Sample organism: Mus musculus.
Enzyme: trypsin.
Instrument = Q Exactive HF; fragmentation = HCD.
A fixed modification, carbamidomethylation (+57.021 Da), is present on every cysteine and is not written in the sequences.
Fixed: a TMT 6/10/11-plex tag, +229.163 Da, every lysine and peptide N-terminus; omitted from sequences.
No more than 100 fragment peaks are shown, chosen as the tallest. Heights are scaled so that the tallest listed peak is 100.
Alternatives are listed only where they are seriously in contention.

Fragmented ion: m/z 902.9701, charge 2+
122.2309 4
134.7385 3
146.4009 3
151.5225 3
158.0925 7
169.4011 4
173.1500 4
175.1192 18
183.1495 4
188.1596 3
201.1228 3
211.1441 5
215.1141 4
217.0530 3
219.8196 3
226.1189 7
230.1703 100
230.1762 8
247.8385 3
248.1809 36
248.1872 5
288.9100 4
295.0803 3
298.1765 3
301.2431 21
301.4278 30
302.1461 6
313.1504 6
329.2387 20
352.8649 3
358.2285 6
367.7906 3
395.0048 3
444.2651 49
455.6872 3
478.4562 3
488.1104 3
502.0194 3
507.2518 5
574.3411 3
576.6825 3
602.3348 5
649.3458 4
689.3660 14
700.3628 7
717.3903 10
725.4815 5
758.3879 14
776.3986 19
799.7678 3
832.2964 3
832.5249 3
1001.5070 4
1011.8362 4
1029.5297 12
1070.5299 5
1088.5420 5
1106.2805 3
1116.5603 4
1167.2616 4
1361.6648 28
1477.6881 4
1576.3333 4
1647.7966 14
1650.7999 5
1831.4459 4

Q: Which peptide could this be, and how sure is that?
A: VN(deam)GTSSPQSPLSTSGR (firm, 99%)

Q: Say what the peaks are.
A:
158.0925,y1-NH3
175.1192,y1
183.1495,PL-CO internal
201.1228,LS internal
211.1441,PL internal
215.1141,y2-NH3
226.1189,PQ internal
230.1703,intact tag
298.1765,SPL internal
301.2431,a1
302.1461,y3-NH3
313.1504,SPQ internal
329.2387,b1
444.2651,b2
507.2518,y5
574.3411,a4
602.3348,b4
689.3660,b5
700.3628,y7-NH3
717.3903,y7
758.3879,b6-H2O
776.3986,b6
1001.5070,b8
1029.5297,y10
1070.5299,b9-H2O
1088.5420,b9
1116.5603,y11
1361.6648,y14

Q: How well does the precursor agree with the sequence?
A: Calculated m/z: 902.9656; error: +5.0 ppm.

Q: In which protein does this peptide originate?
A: Apoptosis-stimulating of p53 protein 1 (Ppp1r13b, Q62415), residues 327 to 342.